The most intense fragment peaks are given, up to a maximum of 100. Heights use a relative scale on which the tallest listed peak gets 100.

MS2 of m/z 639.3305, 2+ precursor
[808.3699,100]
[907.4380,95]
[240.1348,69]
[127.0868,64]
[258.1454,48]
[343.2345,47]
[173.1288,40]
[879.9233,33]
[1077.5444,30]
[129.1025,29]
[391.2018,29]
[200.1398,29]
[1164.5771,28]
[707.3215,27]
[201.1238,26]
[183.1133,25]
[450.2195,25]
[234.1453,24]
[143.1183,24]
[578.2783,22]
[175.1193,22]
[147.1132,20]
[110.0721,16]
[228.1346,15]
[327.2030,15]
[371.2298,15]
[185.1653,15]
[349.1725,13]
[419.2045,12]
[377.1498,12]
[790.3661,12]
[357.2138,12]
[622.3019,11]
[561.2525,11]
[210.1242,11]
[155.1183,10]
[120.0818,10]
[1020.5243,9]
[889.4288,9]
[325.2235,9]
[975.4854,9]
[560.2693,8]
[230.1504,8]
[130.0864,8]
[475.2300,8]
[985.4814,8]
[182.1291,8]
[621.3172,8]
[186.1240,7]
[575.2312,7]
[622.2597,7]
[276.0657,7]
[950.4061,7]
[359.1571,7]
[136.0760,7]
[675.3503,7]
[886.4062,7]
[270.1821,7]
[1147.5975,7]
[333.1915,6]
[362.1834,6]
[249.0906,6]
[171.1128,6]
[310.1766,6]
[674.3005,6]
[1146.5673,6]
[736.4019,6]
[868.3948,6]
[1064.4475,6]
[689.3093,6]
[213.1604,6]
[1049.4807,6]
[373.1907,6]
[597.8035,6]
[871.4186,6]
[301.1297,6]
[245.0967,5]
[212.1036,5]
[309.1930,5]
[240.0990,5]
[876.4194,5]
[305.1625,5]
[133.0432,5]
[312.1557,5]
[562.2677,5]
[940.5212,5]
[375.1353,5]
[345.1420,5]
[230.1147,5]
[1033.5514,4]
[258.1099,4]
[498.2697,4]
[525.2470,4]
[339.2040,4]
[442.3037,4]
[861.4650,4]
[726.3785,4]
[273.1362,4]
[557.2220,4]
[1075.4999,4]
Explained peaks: y1 147.11, y2 234.15, y3 349.17, y4 450.22, y5 578.28, y6 707.32, y7 808.37, y8 907.44, y9 1020.52, y10 1077.54, y11 1164.58, b2 201.12, b3 258.15, b4 371.23, y1-H2O 129.10, y1-NH3 130.09, y5-H2O 560.27, y5-NH3 561.25, y6-H2O 689.31, y7-H2O 790.37, y8-H2O 889.43, y11-H2O 1146.57, b2-H2O 183.11, b3-H2O 240.13, a2 173.13, a3 230.15, a4 343.23, int GI-CO 143.12, int GI 171.11, int IV-CO 185.17, int QT-H2O 212.10, int IV 213.16, int QT 230.11, int EQ-H2O 240.10, int EQ 258.11, int GIV 270.18, int QTN(+0.98) 345.14, int SGIV 357.21, int TEQ 359.16
Ranked matches:
#1 LSGIVTEQTN(+0.98)SK (0.99)
Chemical formula: C53H92N14O22; Theoretical neutral mass: 1276.6511 Da; Precursor error: -3.6 ppm; Backbone bonds with an ion: 11 of 11; From protein: DmX-like protein 2 (DMXL2, Q8TDJ6); Residues: 1197-1208; Protein's organism: Homo sapiens; Residues whose order the peaks leave open: none

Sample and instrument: This sample is of Homo sapiens origin. Enzymatic digestion was performed using trypsin. Peptide fragmentation: HCD.